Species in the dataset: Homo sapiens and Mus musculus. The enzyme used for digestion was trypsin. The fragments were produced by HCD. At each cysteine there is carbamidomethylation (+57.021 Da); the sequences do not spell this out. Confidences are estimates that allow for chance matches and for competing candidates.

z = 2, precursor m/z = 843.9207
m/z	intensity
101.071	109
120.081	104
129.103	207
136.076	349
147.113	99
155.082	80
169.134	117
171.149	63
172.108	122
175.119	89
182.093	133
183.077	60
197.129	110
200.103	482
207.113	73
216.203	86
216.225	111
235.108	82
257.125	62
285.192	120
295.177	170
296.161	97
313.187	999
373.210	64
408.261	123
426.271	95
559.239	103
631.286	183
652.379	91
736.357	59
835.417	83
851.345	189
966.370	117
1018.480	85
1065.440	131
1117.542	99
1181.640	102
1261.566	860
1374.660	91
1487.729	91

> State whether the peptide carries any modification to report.
The answer is no.

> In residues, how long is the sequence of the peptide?
14 residues in total.

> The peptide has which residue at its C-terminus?
Arginine [R].

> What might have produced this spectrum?
1. QALLPVVDYEHCSR	near certain

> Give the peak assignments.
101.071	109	a1
120.081	104	?
129.103	207	?
136.076	349	immonium Y
147.113	99	?
155.082	80	?
169.134	117	internal-PV-CO
171.149	63	?
172.108	122	a2
175.119	89	y1
182.093	133	b2-H2O
183.077	60	b2-NH3
197.129	110	internal-PV
200.103	482	b2
207.113	73	?
216.203	86	?
216.225	111	?
235.108	82	?
257.125	62	?
285.192	120	a3
295.177	170	b3-H2O
296.161	97	b3-NH3
313.187	999	b3
373.210	64	?
408.261	123	b4-H2O
426.271	95	b4
559.239	103	y4
631.286	183	y10^2
652.379	91	?
736.357	59	?
835.417	83	?
851.345	189	y6
966.370	117	y7
1018.480	85	?
1065.440	131	y8
1117.542	99	?
1181.640	102	?
1261.566	860	y10
1374.660	91	y11
1487.729	91	y12

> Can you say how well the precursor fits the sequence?
Calc. m/z 843.9170, error +4.3 ppm.

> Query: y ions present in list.
y1, y4, y6, y7, y8, y10, y11 and y12.

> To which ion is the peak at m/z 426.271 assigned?
Identity of m/z 426.271: b4 - the first 4 residues (QALL), charge 1+.

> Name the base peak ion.
At m/z 313.187: b3, corresponding to the first 3 residues (QAL), charge 1+.